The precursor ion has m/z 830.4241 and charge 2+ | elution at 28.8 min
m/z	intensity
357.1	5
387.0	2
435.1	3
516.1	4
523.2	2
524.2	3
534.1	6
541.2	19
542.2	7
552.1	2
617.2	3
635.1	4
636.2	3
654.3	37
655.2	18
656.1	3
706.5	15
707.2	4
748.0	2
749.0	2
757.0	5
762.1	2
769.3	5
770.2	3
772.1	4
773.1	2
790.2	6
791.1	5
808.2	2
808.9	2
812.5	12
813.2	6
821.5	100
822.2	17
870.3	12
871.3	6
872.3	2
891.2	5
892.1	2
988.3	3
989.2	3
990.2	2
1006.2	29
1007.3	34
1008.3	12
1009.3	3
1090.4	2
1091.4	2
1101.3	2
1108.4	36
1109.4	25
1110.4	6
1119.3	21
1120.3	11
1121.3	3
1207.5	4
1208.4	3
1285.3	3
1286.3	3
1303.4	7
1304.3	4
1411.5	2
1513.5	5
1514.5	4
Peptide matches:
1. FTCTVTHTDLPSPLK, near certain
Modifications: none; Theoretical neutral mass: 1658.8338 Da; Precursor mass error: -0.1 ppm; Bond coverage: 10 of 14
Explained peaks: {"821.5": "precursor-H2O++", "654.3": "y6", "1108.4": "y10", "1007.3": "y9", "1006.2": "b9", "1109.4": "y10 iso1", "1119.3": "b10", "541.2": "y5", "655.2": "y6 iso1", "706.5": "y13++", "1008.3": "y9 iso1", "870.3": "y8", "1120.3": "b10 iso1", "1303.4": "b12", "542.2": "y5 iso1", "790.2": "b7", "871.3": "y8 iso1", "534.1": "b5-H2O", "769.3": "y7", "357.1": "y3", "891.2": "b8", "1513.5": "b14", "1514.5": "b14 iso1", "772.1": "b7-H2O", "1304.3": "b12 iso1", "1207.5": "y11", "635.1": "b6-H2O", "988.3": "b9-H2O", "435.1": "b4-H2O", "1208.4": "y11 iso1", "770.2": "y7 iso1", "1285.3": "b12-H2O", "1101.3": "b10-H2O", "1411.5": "y13", "552.1": "b5", "523.2": "y5-H2O", "1090.4": "y10-H2O", "773.1": "b7-H2O iso1", "892.1": "b8 iso1"}

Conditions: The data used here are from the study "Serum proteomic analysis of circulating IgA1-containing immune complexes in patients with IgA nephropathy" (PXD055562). Sample organism: Homo sapiens. The proteins underwent trypsin digestion. The mass spectrometer was LTQ Orbitrap Velos. The fragment scans are low resolution (about ±0.5 m/z).